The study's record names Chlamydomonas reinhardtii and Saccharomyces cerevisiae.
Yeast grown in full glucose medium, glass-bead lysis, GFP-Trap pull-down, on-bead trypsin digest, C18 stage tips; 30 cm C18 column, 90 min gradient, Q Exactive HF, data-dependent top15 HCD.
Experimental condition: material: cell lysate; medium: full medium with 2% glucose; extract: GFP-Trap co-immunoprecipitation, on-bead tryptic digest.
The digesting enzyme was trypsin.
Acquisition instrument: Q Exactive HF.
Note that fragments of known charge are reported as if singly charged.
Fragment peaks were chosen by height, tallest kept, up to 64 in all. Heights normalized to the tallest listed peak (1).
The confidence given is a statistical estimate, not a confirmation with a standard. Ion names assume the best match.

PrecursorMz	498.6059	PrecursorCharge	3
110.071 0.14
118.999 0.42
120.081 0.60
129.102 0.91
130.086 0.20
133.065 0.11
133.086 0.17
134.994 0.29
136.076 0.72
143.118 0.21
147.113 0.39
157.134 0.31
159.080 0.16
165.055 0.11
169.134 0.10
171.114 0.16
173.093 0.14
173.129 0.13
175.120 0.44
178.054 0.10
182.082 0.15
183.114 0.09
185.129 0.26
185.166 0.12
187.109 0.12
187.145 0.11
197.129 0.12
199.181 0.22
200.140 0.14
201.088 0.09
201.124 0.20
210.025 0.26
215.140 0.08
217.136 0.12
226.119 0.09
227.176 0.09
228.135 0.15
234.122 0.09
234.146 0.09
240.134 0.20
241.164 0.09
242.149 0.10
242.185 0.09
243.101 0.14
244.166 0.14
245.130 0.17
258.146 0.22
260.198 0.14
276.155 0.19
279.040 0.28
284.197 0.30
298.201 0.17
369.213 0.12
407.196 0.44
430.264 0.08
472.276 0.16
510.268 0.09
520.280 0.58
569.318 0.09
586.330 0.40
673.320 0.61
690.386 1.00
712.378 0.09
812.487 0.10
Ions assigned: 120.081 b2-H2O²⁺; 129.102 y1-H2O; 130.086 y1-NH3; 136.076 immonium Y; 147.113 y1; 240.134 b2-NH3; 258.146 y2-H2O; 276.155 y2; 284.197 LGI internal; 407.196 y3; 510.268 b5-H2O; 520.280 y4; 690.386 y6
Rank 1: QKVGDYLGILMEK [90%]
Modified residues: none; Elemental formula: C67H112N16O20S; Calculated mass: 1492.7960 Da; Intensity explained: 41%; Bond coverage: 5 of 12; Protein match: eIF-2-alpha kinase activator GCN1 (GCN1, P33892); Location: 1321-1333; Species: Saccharomyces cerevisiae